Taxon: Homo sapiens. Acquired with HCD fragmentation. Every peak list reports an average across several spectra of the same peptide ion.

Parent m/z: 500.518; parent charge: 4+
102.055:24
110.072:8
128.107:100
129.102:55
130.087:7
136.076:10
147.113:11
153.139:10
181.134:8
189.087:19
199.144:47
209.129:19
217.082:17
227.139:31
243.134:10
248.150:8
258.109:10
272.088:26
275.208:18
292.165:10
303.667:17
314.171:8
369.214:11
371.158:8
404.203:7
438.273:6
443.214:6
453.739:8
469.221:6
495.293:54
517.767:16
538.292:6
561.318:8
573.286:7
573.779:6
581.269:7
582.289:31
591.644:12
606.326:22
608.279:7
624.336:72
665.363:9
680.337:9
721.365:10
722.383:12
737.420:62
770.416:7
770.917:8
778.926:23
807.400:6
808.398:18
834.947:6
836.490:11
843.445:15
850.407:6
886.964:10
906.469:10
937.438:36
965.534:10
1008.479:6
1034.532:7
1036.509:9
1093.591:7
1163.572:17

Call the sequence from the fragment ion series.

Precursor neutral mass is 1998.043 Da (m/z 500.518, charge state 4+).

y series read C-terminus first; origin at water plus a proton (19.018):
y1 147.113: +128.095 = K
y2 275.208: +128.095 = K
y3 438.273: +163.065 = Y
y4 495.293: +57.020 = G
y5 624.336: +129.043 = E
y6 737.420: +113.084 = L/I
y7 836.490: +99.070 = V
y8 965.534: +129.044 = E
y9 1093.591: +128.057 = Q
Remainder from the last y ion to MH+: 905.46 = a stretch that the mass alone does not identify

Stepping through the b ions from the N-terminus, beginning from a proton (1.007):
b? 227.139: +226.132 = a stretch that the mass alone does not identify
b? 314.171: +87.032 = S
b? 443.214: +129.043 = E
b? 807.400: +364.186 = a stretch that the mass alone does not identify
b? 906.469: +99.069 = V
b? 1034.532: +128.063 = Q
b? 1163.572: +129.040 = E

Result: [226.132]SE[364.186]VQEVLEGYKK, incomplete where a mass is shown. I and L are not distinguished.

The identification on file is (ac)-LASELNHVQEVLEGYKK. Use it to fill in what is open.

- (ac)-LA: calculated 226.132, observed 226.132
- LNH: calculated 364.186, observed 364.186
Calculated mass 1998.042 Da; observed 1998.043 Da.

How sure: near certain, 99%
Labelled peaks:
102.055  immonium E
110.072  immonium H
128.107  a1+
129.102  y1-H2O+
130.087  y1-NH3+
136.076  immonium Y
147.113  y1+
189.087  int. SE-CO
199.144  a2+
209.129  b2-H2O+
217.082  int. SE
227.139  b2+
243.134  int. EL
248.150  y4++
258.109  int. QE
275.208  y2+
292.165  int. YK
303.667  y5-H2O++
314.171  b3+
369.214  y6++
404.203  b7++
438.273  y3+
443.214  b4+
453.739  b8++
495.293  y4+
517.767  b9++
538.292  b5-H2O+
573.286  b10-H2O++
573.779  b10-NH3++
582.289  b10++
591.644  y15+++
606.326  y5-H2O+
624.336  y5+
665.363  y11++
722.383  y12++
737.420  y6+
770.416  y13-NH3++
770.917  y13-NH3++ isotope
778.926  y13++
807.400  b7+
836.490  y7+
843.445  y14++
886.964  y15++
906.469  b8+
965.534  y8+
1034.532  b9+
1093.591  y9+
1163.572  b10+